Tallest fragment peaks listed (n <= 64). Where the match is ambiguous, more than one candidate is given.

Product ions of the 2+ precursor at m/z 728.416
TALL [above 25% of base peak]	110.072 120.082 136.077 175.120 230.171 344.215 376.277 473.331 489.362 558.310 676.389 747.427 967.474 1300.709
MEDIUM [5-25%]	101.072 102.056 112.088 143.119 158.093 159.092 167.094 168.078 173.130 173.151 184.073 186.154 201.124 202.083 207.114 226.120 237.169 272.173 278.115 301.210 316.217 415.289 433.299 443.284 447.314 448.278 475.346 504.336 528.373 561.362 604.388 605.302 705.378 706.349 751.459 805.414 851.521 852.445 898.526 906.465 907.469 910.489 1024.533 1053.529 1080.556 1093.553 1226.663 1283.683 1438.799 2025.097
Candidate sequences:
1) [TMT6plex]-NVDFFDIK[TMT6plex] - 0.99
Modified residues: a TMT 6/10/11-plex tag on the N-terminus and a TMT 6/10/11-plex tag on K8
Calculated monoisotopic mass: 1454.8175 Da
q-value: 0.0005
Source protein: Phenylalanine--tRNA ligase beta subunit (pheT, Q0KBY8)
Location: 626-633
Residues the ladder does not order: none
Peak identities: 230.171 whole tag, 376.277 y1, 120.082 imm. F, 489.362 y2, 558.310 b3, 967.474 b6, 344.215 b1, 898.526 y5, 443.284 b2, 751.459 y4, 604.388 y3, 316.217 a1, 705.378 b4, 415.289 a2, 1080.556 b7, 852.445 b5

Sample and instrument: The biological material was derived from Cupriavidus necator H16. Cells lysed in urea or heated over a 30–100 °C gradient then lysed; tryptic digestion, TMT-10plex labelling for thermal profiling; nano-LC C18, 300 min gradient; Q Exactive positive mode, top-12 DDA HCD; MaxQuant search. Experimental condition: strain: H16; material: cells. The proteins underwent trypsin digestion. The spectra were recorded on Q Exactive. Multiply charged fragments may be listed at their singly charged m/z, since the data were charge-deconvoluted.